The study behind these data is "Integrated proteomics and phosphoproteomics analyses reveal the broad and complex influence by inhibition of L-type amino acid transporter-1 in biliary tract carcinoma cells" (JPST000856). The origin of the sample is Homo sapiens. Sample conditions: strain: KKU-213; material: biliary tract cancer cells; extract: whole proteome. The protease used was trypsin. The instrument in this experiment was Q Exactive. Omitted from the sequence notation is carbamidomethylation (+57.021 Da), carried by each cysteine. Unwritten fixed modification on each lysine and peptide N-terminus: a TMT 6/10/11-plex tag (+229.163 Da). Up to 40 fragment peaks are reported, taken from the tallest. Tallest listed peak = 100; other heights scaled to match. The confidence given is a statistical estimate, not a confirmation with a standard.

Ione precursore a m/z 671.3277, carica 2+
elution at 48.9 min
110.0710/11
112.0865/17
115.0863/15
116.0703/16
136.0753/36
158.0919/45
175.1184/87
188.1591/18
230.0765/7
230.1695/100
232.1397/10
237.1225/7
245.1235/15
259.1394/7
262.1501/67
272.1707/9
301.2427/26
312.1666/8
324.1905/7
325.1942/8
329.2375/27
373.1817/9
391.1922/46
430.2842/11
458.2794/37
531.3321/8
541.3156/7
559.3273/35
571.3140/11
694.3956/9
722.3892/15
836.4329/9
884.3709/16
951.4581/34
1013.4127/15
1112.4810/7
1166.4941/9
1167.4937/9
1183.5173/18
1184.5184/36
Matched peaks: [(175.1184, "y1+ +R"), (262.1501, "y2+ +S"), (391.1922, "y3+ +E"), (884.3709, "y7+"), (1013.4127, "y8+ +E"), (329.2375, "b1+ +V"), (458.2794, "b2+ +E"), (559.3273, "b3+ +T"), (722.3892, "b4+ +Y"), (836.4329, "b5+ +N"), (951.4581, "b6+ +D"), (158.0919, "y1-NH3+"), (245.1235, "y2-NH3+"), (373.1817, "y3-H2O+"), (541.3156, "b3-H2O+"), (301.2427, "a1+"), (430.2842, "a2+"), (531.3321, "a3+"), (694.3956, "a4+"), (230.0765, "internal ND"), (112.0865, "immonium R-NH3"), (136.0753, "immonium Y"), (230.1695, "cleaved tag")]
Putative IDs:
  VETYNDESR	0.99
Mods: only the fixed ones; Elemental formula: C53[13C]4H89N14[15N]O22; Calculated monoisotopic mass: 1340.6411 Da; Cleavages seen: 8 of 8; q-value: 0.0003; From protein: Replication protein A 70 kDa DNA-binding subunit (RPA1, P27694); Position in protein: 578-586; Precursor neutral mass: 1340.641 Da